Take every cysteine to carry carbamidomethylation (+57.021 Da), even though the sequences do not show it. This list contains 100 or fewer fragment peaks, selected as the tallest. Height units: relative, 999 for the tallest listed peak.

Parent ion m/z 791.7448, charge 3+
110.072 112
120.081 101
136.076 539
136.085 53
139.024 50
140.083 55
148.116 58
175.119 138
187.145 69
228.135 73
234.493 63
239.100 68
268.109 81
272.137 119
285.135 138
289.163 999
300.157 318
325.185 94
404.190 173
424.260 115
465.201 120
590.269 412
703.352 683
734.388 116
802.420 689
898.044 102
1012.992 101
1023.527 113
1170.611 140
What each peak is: immonium H = 110.07, immonium F = 120.08, immonium Y = 136.08, y1 = 175.12, internal-NL = 228.14, y2-17 = 272.14, b2 = 285.14, y2 = 289.16, internal-PNL = 325.19, y3 = 404.19, y4 = 590.27, y5 = 703.35, y6 = 802.42
Likeliest peptide: FHPNLVVGGTYSGQIVLWDNR via the M+1 peak
Estimated confidence: strong, 90%
Other possibilities: none in contention
Modifications: none
Molecular formula: C109H162N30O30
Intensity explained: 72%
Cleavages seen: 7 of 20
Neutral mass: 2372.213 Da (M+1 peak)
Order not fixed by the main ion series: F1-H2, P3-I15

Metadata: Sample origin: Homo sapiens. Cleaved with trypsin. Method used for fragmentation: HCD.